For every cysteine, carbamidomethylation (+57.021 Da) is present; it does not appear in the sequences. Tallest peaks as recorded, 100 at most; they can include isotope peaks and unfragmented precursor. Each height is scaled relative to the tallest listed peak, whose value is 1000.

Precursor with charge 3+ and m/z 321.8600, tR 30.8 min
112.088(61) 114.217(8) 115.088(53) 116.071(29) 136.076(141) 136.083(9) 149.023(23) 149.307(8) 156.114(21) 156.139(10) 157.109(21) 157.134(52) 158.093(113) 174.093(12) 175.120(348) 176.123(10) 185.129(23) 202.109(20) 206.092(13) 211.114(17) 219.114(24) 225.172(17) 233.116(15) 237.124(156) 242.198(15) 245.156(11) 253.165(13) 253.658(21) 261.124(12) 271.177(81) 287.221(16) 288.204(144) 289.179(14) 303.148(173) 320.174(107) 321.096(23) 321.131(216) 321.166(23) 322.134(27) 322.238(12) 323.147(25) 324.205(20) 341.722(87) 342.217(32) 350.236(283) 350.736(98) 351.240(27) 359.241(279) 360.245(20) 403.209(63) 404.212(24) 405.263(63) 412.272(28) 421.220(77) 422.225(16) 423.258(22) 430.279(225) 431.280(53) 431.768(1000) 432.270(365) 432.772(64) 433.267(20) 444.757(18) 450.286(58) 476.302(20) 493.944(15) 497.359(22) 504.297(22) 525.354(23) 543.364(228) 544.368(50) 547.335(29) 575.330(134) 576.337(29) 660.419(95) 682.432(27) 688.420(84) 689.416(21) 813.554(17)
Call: YTRLAALR
Conf.: high
Elemental formula: C43H74N14O11
Mass error: -8.3 ppm
Share of listed intensity explained: 48%
Order not fixed by the main ion series: Y1-T2
Peak identities:
mz,ion
112.088,immonium R-17
136.076,immonium Y
157.109,y(1)-18
157.134,internal LA-28
158.093,y(1)-17
175.120,y(1)
176.123,y(1) iso1
185.129,internal LA
202.109,b(3)-18^2
211.114,b(3)^2
237.124,a(2)
271.177,y(2)-17
288.204,y(2)
341.722,y(6)-17^2
342.217,y(3)-17
350.236,y(6)^2
350.736,y(6)^2 iso1
351.240,y(6)^2 iso2
359.241,y(3)
360.245,y(3) iso1
403.209,b(3)-18
404.212,b(3)-18 iso1
412.272,y(4)-18
421.220,b(3)
422.225,b(3) iso1
430.279,y(4)
431.280,y(4) iso1
543.364,y(5)
544.368,y(5) iso1
682.432,y(6)-17

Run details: The sample comes from Homo sapiens. The experiment used HCD for fragmentation.